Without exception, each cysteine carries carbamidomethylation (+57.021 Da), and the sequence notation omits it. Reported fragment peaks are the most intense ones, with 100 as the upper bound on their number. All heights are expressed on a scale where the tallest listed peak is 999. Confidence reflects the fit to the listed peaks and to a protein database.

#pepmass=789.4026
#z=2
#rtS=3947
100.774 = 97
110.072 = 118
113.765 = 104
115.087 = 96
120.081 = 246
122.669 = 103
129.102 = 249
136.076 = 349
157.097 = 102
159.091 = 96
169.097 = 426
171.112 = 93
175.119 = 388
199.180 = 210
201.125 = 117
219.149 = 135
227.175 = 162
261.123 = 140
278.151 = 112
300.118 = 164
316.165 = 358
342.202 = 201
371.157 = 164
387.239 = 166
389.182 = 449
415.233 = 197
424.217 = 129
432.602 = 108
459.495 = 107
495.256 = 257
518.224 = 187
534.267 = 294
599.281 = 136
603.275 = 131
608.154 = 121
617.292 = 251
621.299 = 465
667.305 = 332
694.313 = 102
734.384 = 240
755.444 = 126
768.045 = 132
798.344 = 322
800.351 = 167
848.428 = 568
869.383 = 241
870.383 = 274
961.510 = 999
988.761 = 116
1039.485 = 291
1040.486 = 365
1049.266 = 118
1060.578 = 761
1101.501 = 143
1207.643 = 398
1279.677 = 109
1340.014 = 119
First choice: SDPAFVLNLSPFDR
Estimated probability: 99%
Other possibilities: none close
Molecular formula: C72H108N18O22 | Source protein: 3-isopropylmalate dehydratase small subunit (leuD, P9WK95) | Organism: Mycobacterium tuberculosis | Residues the ladder does not order: S1-P3, P11-D13
Ion assignments: 120.081: Imm-F | 169.097: internal PA | 175.119: y1 | 201.125: internal LS | 300.118: b3 | 316.165: internal PAF | 371.157: b4 | 415.233: internal PAFV | 518.224: b5 | 534.267: y4 | 599.281: b6-H2O | 617.292: b6 | 621.299: y5 | 734.384: y6 | 848.428: y7 | 961.510: y8 | 1060.578: y9 | 1207.643: y10

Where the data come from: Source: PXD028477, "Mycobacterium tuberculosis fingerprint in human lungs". Organisms in this study: Homo sapiens and Mycobacterium tuberculosis H37Rv. Sample details: material: exhaled breath condensate; extract: total protein, trypsin digest. The proteins underwent trypsin digestion. Spectrometer: Q Exactive HF-X.